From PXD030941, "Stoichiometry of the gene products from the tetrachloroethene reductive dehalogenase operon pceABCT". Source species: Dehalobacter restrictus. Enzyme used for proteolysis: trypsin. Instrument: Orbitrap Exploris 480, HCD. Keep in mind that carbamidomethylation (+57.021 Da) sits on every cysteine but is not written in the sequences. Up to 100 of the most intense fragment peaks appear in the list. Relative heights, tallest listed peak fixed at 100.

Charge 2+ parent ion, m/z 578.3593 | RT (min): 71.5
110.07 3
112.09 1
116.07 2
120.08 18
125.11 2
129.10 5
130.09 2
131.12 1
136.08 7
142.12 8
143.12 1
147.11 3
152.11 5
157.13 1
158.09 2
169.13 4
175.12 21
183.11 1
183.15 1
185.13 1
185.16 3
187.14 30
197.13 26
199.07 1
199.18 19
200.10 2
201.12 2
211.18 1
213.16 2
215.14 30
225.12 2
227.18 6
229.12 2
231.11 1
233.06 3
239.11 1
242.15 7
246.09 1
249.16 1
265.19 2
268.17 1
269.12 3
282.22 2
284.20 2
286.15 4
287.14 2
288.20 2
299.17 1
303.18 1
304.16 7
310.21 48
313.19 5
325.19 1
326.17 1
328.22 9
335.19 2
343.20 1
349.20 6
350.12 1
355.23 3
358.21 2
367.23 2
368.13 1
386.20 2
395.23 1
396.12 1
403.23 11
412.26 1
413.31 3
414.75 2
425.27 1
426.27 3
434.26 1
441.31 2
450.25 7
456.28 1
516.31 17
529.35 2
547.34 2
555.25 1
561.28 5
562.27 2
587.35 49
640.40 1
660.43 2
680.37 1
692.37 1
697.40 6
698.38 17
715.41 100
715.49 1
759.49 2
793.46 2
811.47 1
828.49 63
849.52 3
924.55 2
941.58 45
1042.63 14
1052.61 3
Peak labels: 175.12: y1+, 304.16: y2+, 403.23: y3+, 516.31: y4+, 587.35: y5+, 715.41: y6+, 358.21: y6++, 828.49: y7+, 414.75: y7++, 941.58: y8+, 1042.63: y9+, 215.14: b2+, 328.22: b3+, 441.31: b4+, 640.40: b6+, 158.09: y1-NH3+, 286.15: y2-H2O+, 287.14: y2-NH3+, 386.20: y3-NH3+, 697.40: y6-H2O+, 698.38: y6-NH3+, 349.20: y6-H2O++, 811.47: y7-NH3+, 924.55: y8-NH3+, 197.13: b2-H2O+, 310.21: b3-H2O+, 187.14: a2+, 413.31: a4+, 157.13: internal AL-CO, 185.13: internal AL, 185.16: internal LV-CO, 199.18: internal LI-CO, 200.10: internal QA, 201.12: internal VE-CO, 213.16: internal LV, 227.18: internal LI, 229.12: internal VE, 242.15: internal IQ, 284.20: internal ALV, 313.19: internal IQA, 355.23: internal LIQ, 412.26: internal QALV, 426.27: internal LIQA, 456.28: internal TLIQ, 112.09: imm(R-NH3)
Candidates, best first:
1. LTLIQALVER (firm, 99%)
Mods: none
Chemical formula: C52H94N14O15
Calculated mass: 1154.7023 Da
Matched intensity: 81%
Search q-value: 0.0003
From protein: tRNA uridine 5-carboxymethylaminomethyl modification enzyme MnmG (mnmG, A0A857DPC1)
Protein positions: 119-128
Protein's organism: Dehalobacter restrictus
Precursor neutral mass: 1154.704 Da
Residues whose order the peaks leave open: none